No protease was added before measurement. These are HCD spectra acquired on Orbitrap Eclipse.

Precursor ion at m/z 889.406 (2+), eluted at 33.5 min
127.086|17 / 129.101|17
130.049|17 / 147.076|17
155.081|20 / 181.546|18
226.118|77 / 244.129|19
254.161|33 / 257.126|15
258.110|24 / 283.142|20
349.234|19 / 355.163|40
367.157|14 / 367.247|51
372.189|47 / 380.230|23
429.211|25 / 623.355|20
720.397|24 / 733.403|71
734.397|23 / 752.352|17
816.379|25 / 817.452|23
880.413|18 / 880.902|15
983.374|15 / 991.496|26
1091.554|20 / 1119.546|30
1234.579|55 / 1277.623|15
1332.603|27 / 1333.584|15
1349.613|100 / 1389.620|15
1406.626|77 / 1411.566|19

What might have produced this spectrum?
LPRPPGDSGNQDDGPQQ
Reliability: 99%

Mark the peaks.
{"int. PG-CO": 127.086, "y1-NH3": 130.049, "y1": 147.076, "int. PG": 155.081, "int. PQ": 226.118, "int. PR": 254.161, "y2-H2O": 257.126, "y2-NH3": 258.110, "int. GPQ": 283.142, "b3-H2O": 349.234, "y3-NH3": 355.163, "b3": 367.247, "y3": 372.189, "y4": 429.211, "b7": 733.403, "b15²⁺": 752.352, "b16²⁺": 816.379, "precursor-H2O²⁺": 880.413, "precursor-NH3²⁺": 880.902, "b10": 991.496, "b11": 1119.546, "b12": 1234.579, "b13-NH3": 1332.603, "b13": 1349.613, "b14-NH3": 1389.620, "b14": 1406.626, "y14": 1411.566}

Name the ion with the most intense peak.
Peak at m/z 1349.613, assigned b13: the first 13 residues (LPRPPGDSGNQDD), charge 1+.

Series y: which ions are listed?
y1, y3, y4 and y14.

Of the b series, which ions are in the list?
b3, b7, b10, b11, b12, b13, b14, b15 and b16.